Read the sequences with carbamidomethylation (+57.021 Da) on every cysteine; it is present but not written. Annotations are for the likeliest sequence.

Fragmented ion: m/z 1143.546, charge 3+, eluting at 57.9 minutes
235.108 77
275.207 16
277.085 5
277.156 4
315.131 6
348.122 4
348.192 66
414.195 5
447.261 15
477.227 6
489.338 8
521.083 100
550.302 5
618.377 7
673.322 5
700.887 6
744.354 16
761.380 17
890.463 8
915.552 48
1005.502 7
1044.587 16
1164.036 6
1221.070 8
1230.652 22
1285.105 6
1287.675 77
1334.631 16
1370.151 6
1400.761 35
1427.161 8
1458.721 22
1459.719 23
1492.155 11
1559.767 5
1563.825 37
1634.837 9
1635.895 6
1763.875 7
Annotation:
y2+	275.207
y4+	489.338
y5+	618.377
y8+	915.552
y9+	1044.587
y11+	1230.652
y12+	1287.675
y13+	1400.761
y13++	700.887
y14+	1563.825
y15+	1634.837
y16+	1763.875
y21++	1164.036
y23++	1285.105
y24++	1334.631
y25++	1370.151
y26++	1427.161
b2+	235.108
b3+	348.192
b4+	447.261
b7+	761.380
b6-NH3+	673.322
b7-NH3+	744.354
internal M[Oxidation]E	277.085
internal YL	277.156
internal ENA	315.131
internal AM[Oxidation]E	348.122
internal VENA	414.195
Putative peptide: AYLVENAVELDDDAM[Oxidation]EAYLGGEEPSIETIKK
How sure: secure
Could also be: n/a
Mods: oxidation on M15
Bond coverage: 19 of 30
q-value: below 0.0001
Organism: Caulobacter vibrioides
Stretches of unproven order: A1-Y2, E9-L10, D11-M15, G21-E22, P24-I26, T28-I29

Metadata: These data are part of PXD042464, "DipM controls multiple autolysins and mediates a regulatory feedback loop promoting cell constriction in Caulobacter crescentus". Taxonomy: Caulobacter vibrioides. Digested with trypsin. Acquired on Q Exactive Plus with HCD.